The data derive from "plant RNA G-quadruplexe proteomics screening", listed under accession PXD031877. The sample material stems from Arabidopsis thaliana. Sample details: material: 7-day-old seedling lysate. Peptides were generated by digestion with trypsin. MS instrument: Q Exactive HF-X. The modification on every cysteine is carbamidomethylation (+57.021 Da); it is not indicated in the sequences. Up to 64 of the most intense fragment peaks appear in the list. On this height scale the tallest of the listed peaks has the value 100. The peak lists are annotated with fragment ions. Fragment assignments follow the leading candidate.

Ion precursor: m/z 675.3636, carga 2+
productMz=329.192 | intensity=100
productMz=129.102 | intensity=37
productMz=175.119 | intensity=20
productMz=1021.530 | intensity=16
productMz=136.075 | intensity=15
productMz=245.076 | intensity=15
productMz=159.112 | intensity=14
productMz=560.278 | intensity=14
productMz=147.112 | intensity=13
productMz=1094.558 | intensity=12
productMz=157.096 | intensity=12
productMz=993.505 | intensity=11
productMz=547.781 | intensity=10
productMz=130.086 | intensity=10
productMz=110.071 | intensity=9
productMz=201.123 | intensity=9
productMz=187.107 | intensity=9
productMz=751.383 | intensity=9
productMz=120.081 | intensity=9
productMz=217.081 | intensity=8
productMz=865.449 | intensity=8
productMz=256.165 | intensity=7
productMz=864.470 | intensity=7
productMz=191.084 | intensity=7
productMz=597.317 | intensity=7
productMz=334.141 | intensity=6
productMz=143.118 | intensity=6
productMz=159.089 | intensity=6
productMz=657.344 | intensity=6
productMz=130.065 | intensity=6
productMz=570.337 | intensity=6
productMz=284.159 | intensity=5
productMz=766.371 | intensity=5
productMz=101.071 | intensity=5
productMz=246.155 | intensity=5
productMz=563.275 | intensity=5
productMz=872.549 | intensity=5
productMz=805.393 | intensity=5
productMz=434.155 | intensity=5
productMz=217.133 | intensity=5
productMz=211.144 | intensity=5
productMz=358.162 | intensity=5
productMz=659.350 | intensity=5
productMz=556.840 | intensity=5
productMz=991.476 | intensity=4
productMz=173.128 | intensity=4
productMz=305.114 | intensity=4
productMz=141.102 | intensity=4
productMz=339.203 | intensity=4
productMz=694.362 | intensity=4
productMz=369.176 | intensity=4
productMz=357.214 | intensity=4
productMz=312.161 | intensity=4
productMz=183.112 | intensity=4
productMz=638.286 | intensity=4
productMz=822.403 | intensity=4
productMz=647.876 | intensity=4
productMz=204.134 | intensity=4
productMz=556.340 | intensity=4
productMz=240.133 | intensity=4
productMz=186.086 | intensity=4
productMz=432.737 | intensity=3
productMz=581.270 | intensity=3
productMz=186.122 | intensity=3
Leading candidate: unidentified
Precursor neutral mass: 1348.713 Da